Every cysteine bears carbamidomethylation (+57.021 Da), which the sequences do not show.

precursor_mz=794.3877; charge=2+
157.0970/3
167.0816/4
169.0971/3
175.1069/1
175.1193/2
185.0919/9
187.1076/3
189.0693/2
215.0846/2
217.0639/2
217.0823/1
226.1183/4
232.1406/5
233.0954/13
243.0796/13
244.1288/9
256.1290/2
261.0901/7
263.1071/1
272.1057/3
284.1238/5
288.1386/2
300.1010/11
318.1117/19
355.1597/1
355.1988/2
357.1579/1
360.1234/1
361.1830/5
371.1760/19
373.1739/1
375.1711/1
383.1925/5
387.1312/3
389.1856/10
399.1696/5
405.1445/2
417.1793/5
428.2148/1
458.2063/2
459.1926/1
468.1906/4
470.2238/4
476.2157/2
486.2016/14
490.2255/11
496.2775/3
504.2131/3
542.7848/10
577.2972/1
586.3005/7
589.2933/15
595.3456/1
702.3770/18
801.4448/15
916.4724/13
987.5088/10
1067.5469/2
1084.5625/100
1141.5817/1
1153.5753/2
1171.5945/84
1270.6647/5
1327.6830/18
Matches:
* EMGVSPADVIVEEGR [near certain]
Molecular formula: C66H110N18O25S | Calculated mass: 1586.7610 Da | Error: -0.1 ppm | Matched intensity: 90% | Bonds covered: 13 of 14 | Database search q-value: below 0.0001 | Taxon: Aquifex aeolicus | Order not fixed by the main ion series: E1-M2
Marked peaks:
157.0970/3 GV internal
167.0816/4 SP-H2O internal
169.0971/3 PA internal
175.1069/1 ?
175.1193/2 y1
185.0919/9 SP internal
187.1076/3 VS internal
189.0693/2 MG internal
215.0846/2 ?
217.0639/2 ?
217.0823/1 ?
226.1183/4 GVS-H2O internal
232.1406/5 y2
233.0954/13 a2
243.0796/13 b2-H2O
244.1288/9 GVS internal
256.1290/2 SPA internal
261.0901/7 b2
263.1071/1 ?
272.1057/3 ?
284.1238/5 PAD internal
288.1386/2 MGV internal
300.1010/11 b3-H2O
318.1117/19 b3
355.1597/1 ?
355.1988/2 VSPA internal
357.1579/1 ?
360.1234/1 ?
361.1830/5 y3
371.1760/19 ?
373.1739/1 ?
375.1711/1 MGVS internal
383.1925/5 PADV internal
387.1312/3 ?
389.1856/10 a4
399.1696/5 b4-H2O
405.1445/2 ?
417.1793/5 b4
428.2148/1 ?
458.2063/2 ?
459.1926/1 ?
468.1906/4 ?
470.2238/4 ?
476.2157/2 a5
486.2016/14 b5-H2O
490.2255/11 y4
496.2775/3 PADVI internal
504.2131/3 b5
542.7848/10 y10 2+
577.2972/1 y11-H2O 2+
586.3005/7 y11 2+
589.2933/15 y5
595.3456/1 PADVIV internal
702.3770/18 y6
801.4448/15 y7
916.4724/13 y8
987.5088/10 y9
1067.5469/2 ?
1084.5625/100 y10
1141.5817/1 ?
1153.5753/2 y11-H2O
1171.5945/84 y11
1270.6647/5 y12
1327.6830/18 y13

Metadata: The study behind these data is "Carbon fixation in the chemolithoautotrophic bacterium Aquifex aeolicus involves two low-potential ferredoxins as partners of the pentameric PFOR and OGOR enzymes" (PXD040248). Sample organism: Aquifex aeolicus. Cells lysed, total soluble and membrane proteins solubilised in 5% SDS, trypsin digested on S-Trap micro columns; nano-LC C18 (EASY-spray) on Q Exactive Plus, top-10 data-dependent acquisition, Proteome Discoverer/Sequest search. Experimental condition: strain: VF5; material: cells; medium: SME mineral medium with thiosulfate under H2/CO2; time: late exponential phase; extract: total protein extract (5% SDS), S-Trap digestion. Protein digestion was performed with trypsin. The technique used to fragment the peptides was HCD.